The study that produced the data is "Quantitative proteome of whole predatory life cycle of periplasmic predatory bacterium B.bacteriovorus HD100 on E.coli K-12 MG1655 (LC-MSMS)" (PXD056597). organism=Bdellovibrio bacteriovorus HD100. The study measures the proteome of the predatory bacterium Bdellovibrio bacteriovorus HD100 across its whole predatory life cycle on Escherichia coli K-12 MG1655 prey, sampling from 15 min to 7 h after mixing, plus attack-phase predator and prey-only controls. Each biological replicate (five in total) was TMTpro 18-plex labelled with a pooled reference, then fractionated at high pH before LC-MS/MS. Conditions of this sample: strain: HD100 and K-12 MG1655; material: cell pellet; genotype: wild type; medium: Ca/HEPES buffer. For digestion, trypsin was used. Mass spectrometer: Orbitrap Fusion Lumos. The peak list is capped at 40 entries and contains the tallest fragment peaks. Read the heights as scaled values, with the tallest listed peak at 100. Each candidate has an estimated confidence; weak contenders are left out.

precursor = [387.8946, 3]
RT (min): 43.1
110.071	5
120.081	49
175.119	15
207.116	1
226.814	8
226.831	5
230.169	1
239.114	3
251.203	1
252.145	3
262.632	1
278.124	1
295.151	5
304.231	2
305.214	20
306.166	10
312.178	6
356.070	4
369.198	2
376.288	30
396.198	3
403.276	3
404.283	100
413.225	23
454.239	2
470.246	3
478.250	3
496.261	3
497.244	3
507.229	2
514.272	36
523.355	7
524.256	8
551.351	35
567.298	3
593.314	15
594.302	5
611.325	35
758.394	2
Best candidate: (+304.21)-VFPTTHR, 99%
Modifications: a TMTpro tag on the N-terminus | Elemental formula: C47[13C]7H85N13[15N]2O13 | Error: -0.6 ppm | Protein's organism: Bdellovibrio bacteriovorus | Residues the ladder does not order: none
Fragment ions:
b1: 404.28
F immonium: 120.08
y4: 514.27
b2: 551.35
y5: 611.33
a1: 376.29
y3: 413.23
intact tag: 305.21
y1: 175.12
y5-18: 593.31
y5^2+: 306.17
a2: 523.36
y2: 312.18
y2-17: 295.15
y5-17: 594.30
H immonium: 110.07
y4-18: 496.26
y3-17: 396.20
internal-TH: 239.11
y4-17: 497.24
y6: 758.39
y3^2+: 207.12